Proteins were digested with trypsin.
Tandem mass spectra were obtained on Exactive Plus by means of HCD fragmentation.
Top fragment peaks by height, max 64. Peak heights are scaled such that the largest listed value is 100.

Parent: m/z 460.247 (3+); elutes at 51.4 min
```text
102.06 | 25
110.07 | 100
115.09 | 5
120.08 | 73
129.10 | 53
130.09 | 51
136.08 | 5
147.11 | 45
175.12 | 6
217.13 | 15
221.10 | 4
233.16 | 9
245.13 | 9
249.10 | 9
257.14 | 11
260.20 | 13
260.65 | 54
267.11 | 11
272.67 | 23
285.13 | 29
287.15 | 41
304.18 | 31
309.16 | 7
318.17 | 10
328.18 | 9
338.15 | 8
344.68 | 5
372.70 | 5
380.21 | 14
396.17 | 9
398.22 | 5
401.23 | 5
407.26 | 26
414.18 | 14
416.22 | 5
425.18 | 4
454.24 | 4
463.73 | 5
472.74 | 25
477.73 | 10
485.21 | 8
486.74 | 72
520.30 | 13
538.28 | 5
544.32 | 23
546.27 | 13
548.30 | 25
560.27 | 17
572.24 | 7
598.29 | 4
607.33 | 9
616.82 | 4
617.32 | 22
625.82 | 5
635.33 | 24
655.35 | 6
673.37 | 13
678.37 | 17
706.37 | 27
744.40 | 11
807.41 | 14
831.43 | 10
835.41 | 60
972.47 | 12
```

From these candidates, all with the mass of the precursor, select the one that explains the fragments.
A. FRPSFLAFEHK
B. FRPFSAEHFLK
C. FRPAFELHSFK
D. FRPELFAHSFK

Candidate B. Matches (b and y ions) = 9 for A, 22 for B, 6 for C and 5 for D.

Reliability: 99%
Peak labels: y1 147.11 | y2 260.20 | y3 407.26 | y4 544.32 | y4^2 272.67 | y5 673.37 | y6 744.40 | y6^2 372.70 | y7 831.43 | y7^2 416.22 | y9^2 538.28 | b2 304.18 | b3 401.23 | b4 548.30 | b5 635.33 | b5^2 318.17 | b6 706.37 | b7 835.41 | b8 972.47 | b8^2 486.74 | b9^2 560.27 | b10^2 616.82 | y1-H2O 129.10 | y1-NH3 130.09 | y5-H2O 655.35 | y5-H2O^2 328.18 | b2-NH3 287.15 | b5-H2O 617.32 | b5-H2O^2 309.16 | b6-H2O^2 344.68 | b8-H2O^2 477.73 | a4 520.30 | a5 607.33 | a6 678.37 | a7 807.41 | precursor-H2O^3 454.24 | internal-PF-CO 217.13 | internal-PF 245.13 | internal-EH-H2O 249.10 | internal-HF-CO 257.14 | internal-EH 267.11 | internal-HF 285.13 | internal-AEH 338.15 | internal-EHF-H2O 396.17 | internal-HFL 398.22 | internal-EHF 414.18 | internal-SAEH 425.18 | internal-AEHF 485.21 | imm(E) 102.06 | imm(H) 110.07 | imm(F) 120.08